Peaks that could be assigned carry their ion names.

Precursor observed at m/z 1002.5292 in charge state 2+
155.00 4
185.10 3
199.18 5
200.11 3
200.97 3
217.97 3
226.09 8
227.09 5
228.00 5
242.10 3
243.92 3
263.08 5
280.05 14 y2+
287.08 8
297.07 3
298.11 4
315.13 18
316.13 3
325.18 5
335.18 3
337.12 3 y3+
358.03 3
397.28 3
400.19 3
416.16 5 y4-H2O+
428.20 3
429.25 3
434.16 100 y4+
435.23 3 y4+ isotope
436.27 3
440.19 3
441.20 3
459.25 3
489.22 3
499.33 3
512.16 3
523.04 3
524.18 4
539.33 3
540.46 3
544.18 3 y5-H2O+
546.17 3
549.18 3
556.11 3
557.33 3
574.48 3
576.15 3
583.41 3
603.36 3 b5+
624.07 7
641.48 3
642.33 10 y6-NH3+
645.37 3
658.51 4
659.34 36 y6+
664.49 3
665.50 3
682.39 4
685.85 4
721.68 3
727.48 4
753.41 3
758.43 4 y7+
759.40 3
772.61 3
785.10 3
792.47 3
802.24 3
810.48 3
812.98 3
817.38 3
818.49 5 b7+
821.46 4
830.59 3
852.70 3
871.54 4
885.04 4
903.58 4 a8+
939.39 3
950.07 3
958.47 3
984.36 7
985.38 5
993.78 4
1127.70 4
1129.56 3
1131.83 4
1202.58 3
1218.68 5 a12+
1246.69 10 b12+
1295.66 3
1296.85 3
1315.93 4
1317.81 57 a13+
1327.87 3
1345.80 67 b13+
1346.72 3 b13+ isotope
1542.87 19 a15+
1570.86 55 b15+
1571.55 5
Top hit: LR[Label:13C(6)15N(4)]PLLSQLGGNSVPQPGC[Carbamidomethyl]T
How sure: confident, 99%
Modifications: a heavy SILAC label on R2 and carbamidomethylation on C18
Monoisotopic mass: 2003.0498 Da
Precursor mass error: -3.0 ppm
Bond coverage: 7 of 18
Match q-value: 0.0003
Source protein: Rho guanine nucleotide exchange factor 1 (ARHGEF1, Q92888)
Position in protein: 894-912
Organism: Homo sapiens
Neutral mass: 2003.044 Da

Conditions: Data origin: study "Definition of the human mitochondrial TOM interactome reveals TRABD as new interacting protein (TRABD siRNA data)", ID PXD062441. Sample origin: Homo sapiens. Sample details: strain: HEK293 Flp-In T-REx; material: whole cell lysate; medium: SILAC DMEM high glucose with 10% dialyzed FBS; time: 72 h after siRNA transfection; silac mix: TRABD siRNA versus non-targeting siRNA. The peptides result from digestion with trypsin. Spectra were recorded on Orbitrap Ascend using HCD fragmentation. Low-resolution MS/MS; allow 0.5 m/z on fragment masses.